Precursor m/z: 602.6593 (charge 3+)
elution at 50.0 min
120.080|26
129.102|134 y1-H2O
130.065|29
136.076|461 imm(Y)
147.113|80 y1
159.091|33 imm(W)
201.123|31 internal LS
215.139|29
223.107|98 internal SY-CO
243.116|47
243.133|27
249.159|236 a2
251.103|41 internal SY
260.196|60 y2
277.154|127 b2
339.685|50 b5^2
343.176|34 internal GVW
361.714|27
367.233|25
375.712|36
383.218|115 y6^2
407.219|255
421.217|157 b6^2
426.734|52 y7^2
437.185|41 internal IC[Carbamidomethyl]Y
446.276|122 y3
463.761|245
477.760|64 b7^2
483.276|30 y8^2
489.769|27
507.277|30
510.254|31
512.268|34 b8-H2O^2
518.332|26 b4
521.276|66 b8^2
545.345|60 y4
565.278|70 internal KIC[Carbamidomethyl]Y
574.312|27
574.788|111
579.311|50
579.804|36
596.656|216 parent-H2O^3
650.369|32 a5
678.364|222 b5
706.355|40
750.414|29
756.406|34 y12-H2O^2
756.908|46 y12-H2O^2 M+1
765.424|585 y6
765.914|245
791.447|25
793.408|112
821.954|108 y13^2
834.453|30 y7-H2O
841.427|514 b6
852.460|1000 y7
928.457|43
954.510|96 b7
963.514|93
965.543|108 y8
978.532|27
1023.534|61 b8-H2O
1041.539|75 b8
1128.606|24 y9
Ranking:
- YLKIC[Carbamidomethyl]YLSYGVWLK (very strong)
Formula: C89H132N18O20S
Precursor mass error: -1.4 ppm
Share of listed intensity explained: 76%
Precursor neutral mass: 1804.956 Da
Order not fixed by the main ion series: K3-I4, Y9-G10

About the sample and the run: Sample details: run type: standard. Precursors were fragmented using HCD. No biological sample was used; the peptides were synthesised.